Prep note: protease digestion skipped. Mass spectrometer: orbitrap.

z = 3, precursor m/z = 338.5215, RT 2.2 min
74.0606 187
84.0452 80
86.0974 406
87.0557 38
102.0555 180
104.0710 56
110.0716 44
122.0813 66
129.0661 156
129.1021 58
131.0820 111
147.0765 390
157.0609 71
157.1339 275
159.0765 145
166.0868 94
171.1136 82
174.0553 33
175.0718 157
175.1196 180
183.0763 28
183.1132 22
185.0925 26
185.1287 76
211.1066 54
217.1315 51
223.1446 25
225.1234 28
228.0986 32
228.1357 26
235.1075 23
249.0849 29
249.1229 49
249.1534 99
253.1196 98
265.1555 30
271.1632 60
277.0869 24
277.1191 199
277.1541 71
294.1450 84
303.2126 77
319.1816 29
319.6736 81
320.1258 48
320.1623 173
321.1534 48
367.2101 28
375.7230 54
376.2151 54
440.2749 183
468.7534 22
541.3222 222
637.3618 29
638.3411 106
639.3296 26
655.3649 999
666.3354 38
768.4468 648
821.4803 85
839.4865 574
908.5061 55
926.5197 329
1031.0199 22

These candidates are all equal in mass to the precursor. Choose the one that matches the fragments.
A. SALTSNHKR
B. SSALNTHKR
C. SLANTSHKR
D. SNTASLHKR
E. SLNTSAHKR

Choice B (SSALNTHKR). b and y ions matched in the spectrum: 5 for A, 10 for B, 4 for C, 4 for D and 4 for E.

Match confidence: 99%
Marked peaks: 74.0606: T immonium | 86.0974: L/I immonium | 87.0557: N immonium | 110.0716: H immonium | 131.0820: int. SA-CO | 147.0765: a2+ | 157.0609: b2-H2O+ | 157.1339: int. AL-CO | 159.0765: int. SA | 175.0718: b2+ | 175.1196: y1+ | 185.1287: int. AL | 228.0986: b3-H2O+ | 228.1357: int. LN | 271.1632: y4++ | 303.2126: y2+ | 319.1816: y5-H2O++ | 319.6736: y5-NH3++ | 367.2101: int. THK | 375.7230: y6-H2O++ | 376.2151: y6-NH3++ | 440.2749: y3+ | 541.3222: y4+ | 638.3411: y5-NH3+ | 655.3649: y5+ | 768.4468: y6+ | 821.4803: y7-H2O+ | 839.4865: y7+ | 908.5061: y8-H2O+ | 926.5197: y8+